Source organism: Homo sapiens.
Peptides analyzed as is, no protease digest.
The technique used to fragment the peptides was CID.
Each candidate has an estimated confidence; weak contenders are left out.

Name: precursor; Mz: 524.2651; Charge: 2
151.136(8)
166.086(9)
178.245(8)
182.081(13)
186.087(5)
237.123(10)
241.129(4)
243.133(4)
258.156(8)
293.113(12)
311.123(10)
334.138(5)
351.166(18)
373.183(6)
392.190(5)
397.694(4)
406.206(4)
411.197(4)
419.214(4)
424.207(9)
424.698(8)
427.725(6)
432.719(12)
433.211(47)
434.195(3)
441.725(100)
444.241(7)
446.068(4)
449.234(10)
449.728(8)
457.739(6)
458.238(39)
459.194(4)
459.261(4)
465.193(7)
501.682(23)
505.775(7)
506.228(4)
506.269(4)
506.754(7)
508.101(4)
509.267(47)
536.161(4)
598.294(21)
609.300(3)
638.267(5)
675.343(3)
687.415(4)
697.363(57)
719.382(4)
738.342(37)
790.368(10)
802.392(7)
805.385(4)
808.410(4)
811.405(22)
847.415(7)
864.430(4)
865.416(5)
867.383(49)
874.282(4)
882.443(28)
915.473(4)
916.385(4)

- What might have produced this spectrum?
  TRDPQVNAF (confident, 99%)

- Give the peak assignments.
  166.086 = y(1), 186.087 = int NA, 237.123 = y(2), 241.129 = b(2)-NH3, 258.156 = b(2), 334.138 = y(3)-NH3, 351.166 = y(3), 373.183 = b(3), 397.694 = b(7)-NH3(2+), 406.206 = b(7)(2+), 432.719 = b(8)-H2O(2+), 433.211 = y(4)-NH3, 441.725 = b(8)(2+), 598.294 = b(5), 675.343 = y(6), 697.363 = b(6), 790.368 = y(7), 811.405 = b(7), 864.430 = b(8)-H2O, 865.416 = b(8)-NH3, 882.443 = b(8)
Probable co-eluting peptide: QPANPTEEY (2+), giving 182.081 = y(1), 311.123 = y(2), 411.197 = b(4), 609.300 = b(6), 638.267 = y(5), 738.342 = b(7), 867.383 = b(8)